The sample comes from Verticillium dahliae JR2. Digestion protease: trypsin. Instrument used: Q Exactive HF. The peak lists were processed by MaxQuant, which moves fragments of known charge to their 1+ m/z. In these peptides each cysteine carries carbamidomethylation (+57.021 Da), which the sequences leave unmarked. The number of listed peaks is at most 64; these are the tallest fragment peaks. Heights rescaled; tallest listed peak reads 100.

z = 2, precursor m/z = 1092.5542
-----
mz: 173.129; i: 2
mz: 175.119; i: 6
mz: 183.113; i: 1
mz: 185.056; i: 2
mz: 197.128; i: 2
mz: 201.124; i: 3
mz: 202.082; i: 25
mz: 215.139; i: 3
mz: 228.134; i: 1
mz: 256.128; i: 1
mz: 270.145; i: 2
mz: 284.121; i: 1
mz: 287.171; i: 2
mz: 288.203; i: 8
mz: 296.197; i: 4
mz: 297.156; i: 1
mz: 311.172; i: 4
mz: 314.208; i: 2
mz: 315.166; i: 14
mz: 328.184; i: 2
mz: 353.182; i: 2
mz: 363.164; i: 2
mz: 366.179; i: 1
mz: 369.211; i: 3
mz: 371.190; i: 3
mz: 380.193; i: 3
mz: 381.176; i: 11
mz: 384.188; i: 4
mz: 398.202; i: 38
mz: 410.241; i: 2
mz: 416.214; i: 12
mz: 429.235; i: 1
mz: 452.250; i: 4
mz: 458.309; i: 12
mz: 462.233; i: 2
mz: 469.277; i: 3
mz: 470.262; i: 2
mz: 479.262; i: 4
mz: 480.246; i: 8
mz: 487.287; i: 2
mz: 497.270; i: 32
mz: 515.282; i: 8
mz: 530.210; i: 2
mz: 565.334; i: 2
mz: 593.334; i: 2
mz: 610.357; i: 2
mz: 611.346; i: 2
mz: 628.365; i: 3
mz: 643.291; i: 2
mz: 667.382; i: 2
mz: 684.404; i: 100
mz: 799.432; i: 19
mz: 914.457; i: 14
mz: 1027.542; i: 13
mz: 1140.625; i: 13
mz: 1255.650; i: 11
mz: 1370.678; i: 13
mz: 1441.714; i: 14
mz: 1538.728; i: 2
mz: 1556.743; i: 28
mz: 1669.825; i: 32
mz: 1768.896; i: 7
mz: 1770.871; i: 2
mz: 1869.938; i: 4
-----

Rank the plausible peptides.
- SNLTVIDADDLLDDPEGILR [confident, 99%]

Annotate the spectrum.
175.119 (y1), 288.203 (y2), 458.309 (y4), 684.404 (y6), 799.432 (y7), 914.457 (y8), 1027.542 (y9), 1140.625 (y10), 1255.650 (y11), 1370.678 (y12), 1441.714 (y13), 1556.743 (y14), 1669.825 (y15), 1768.896 (y16), 1869.938 (y17), 202.082 (b2), 315.166 (b3), 416.214 (b4), 515.282 (b5), 628.365 (b6), 667.382 (y6-17), 1538.728 (y14-18), 185.056 (b2-17), 297.156 (b3-18), 398.202 (b4-18), 497.270 (b5-18), 610.357 (b6-18), 611.346 (b6-17), 287.171 (a3), 487.287 (a5), 173.129 (int TV-28), 183.113 (int TV-18), 197.128 (int LT-18), 201.124 (int TV), 215.139 (int LT), 228.134 (int NL), 296.197 (int LTV-18), 314.208 (int LTV), 328.184 (int VID), 429.235 (int TVID)

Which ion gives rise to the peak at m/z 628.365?
That peak, m/z 628.365, is b6: the first 6 residues (SNLTVI), charge 1+.

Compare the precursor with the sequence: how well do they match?
With a calculated m/z of 1092.5552, the error comes to -0.9 ppm.

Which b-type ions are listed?
b2, b3, b4, b5 and b6.

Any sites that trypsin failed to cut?
No missed cleavages.